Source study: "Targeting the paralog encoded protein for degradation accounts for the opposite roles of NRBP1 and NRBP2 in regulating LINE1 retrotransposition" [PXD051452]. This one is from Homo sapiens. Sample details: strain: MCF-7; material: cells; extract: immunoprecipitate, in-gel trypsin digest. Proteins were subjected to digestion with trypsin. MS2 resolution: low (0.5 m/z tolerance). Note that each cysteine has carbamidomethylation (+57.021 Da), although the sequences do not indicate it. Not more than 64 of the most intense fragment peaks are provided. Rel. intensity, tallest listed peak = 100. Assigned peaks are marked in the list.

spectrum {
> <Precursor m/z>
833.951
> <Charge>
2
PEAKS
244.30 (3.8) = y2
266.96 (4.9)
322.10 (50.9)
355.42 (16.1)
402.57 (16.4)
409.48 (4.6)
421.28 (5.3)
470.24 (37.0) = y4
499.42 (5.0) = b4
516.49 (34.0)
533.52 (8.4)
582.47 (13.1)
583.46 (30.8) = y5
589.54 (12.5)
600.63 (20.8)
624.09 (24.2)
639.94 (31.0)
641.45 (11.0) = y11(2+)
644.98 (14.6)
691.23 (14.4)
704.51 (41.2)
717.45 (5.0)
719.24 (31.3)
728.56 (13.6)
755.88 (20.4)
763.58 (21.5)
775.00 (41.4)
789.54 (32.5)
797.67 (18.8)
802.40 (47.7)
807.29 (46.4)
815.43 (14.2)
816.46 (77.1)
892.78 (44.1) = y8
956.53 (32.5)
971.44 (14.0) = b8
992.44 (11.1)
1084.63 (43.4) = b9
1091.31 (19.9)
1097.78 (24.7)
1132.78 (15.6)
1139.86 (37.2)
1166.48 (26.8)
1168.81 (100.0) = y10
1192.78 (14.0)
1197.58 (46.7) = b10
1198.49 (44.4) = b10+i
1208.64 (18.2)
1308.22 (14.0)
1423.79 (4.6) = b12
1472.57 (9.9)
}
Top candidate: (+42.01)-LDDIFEPVLIPEPK (very likely, 85%)
Mods: acetylation on the N-terminus; Chemical formula: C79H123N15O24; Monoisotopic mass: 1665.8865 Da; Share of listed intensity explained: 30%; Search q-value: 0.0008; Source protein: Cytoskeleton-associated protein 5 (CKAP5, Q14008); Taxon: Homo sapiens; Stretches of unproven order: L1-D3, F5-E6, P7-V8, P11-E12, P13-K14